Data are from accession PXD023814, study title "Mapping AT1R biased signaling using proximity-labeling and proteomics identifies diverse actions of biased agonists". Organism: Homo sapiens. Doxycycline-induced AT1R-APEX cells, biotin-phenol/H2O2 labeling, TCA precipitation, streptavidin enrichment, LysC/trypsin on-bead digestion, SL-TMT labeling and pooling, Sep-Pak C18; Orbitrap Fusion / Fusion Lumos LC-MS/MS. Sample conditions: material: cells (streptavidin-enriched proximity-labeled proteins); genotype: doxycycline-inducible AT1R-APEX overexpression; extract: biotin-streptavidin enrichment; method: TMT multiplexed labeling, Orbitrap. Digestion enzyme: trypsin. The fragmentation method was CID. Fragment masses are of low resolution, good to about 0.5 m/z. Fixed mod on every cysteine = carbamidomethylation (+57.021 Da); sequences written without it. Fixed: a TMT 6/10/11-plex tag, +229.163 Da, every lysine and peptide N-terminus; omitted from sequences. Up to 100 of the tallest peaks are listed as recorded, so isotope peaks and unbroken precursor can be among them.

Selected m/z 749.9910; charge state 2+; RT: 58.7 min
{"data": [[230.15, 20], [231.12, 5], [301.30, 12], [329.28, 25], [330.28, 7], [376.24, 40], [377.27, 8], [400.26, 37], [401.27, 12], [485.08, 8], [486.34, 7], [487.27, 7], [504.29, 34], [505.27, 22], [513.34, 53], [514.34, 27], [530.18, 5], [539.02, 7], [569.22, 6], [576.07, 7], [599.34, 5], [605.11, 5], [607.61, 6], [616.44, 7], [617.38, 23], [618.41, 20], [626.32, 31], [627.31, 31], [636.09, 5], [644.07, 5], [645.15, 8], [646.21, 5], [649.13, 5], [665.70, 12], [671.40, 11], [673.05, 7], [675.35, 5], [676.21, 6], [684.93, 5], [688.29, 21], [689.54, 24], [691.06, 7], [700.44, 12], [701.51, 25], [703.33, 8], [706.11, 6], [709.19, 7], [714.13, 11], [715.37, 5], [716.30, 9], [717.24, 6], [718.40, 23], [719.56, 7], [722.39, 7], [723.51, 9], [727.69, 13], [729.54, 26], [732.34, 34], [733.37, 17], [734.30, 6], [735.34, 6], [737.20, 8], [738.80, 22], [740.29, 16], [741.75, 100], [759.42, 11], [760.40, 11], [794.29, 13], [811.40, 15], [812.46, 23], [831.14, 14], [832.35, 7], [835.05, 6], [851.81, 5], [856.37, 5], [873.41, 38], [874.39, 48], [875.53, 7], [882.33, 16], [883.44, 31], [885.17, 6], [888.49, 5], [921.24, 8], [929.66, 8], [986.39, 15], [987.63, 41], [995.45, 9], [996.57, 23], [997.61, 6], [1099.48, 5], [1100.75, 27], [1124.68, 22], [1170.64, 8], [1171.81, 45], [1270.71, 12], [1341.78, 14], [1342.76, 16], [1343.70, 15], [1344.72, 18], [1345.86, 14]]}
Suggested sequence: VALINAAIQK, almost certain, 99%
Precursor error: +1.7 ppm | Explained intensity: 33% | Backbone bonds with an ion: 9 of 9 | Source protein: Ras GTPase-activating-like protein IQGAP1 (IQGAP1, P46940) | Neutral mass: 1497.967 Da | Termini: one end was not made by the enzyme | Residues whose order the peaks leave open: none
Annotation: {"301.30": "a1", "329.28": "b1", "376.24": "y1", "377.27": "y1 M+1", "400.26": "b2", "401.27": "b2 M+1", "486.34": "y2-H2O", "487.27": "y2-NH3", "504.29": "y2", "513.34": "b3", "599.34": "y3-H2O", "617.38": "y3", "626.32": "b4", "671.40": "y4-NH3", "688.29": "y4", "722.39": "b5-H2O", "723.51": "b5-NH3", "741.75": "prec-NH3 2+", "759.42": "y5", "811.40": "b6", "873.41": "y6", "1170.64": "y9"}